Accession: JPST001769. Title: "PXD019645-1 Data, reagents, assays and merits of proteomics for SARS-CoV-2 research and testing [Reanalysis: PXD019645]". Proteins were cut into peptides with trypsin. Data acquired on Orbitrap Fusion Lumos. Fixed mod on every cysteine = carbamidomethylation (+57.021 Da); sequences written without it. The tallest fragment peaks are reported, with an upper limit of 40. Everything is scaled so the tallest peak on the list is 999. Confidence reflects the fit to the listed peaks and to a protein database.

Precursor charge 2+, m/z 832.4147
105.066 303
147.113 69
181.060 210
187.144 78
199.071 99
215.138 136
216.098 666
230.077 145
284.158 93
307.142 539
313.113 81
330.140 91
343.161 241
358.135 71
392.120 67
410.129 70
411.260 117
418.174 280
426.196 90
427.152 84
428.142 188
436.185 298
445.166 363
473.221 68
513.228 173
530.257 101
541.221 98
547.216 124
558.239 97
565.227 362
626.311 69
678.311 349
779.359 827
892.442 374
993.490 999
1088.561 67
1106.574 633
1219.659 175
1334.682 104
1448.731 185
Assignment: SQNDLLTITLEECK
Estimated confidence: very strong, 99%
PTMs: only the fixed ones
Error: +0.8 ppm
Peaks accounted for: 147.11 -> y1, 187.14 -> LT-CO internal, 199.07 -> b2-NH3, 215.14 -> LT internal, 216.10 -> b2, 230.08 -> ND internal, 307.14 -> y2, 313.11 -> b3-NH3, 330.14 -> b3, 343.16 -> NDL internal, 358.14 -> QND internal, 418.17 -> y3-H2O, 427.15 -> b4-H2O, 428.14 -> b4-NH3, 436.19 -> y3, 445.17 -> b4, 473.22 -> TLEE internal, 541.22 -> b5-NH3, 547.22 -> y4-H2O, 565.23 -> y4, 678.31 -> y5, 779.36 -> y6, 892.44 -> y7, 993.49 -> y8, 1088.56 -> y9-H2O, 1106.57 -> y9, 1219.66 -> y10, 1334.68 -> y11, 1448.73 -> y12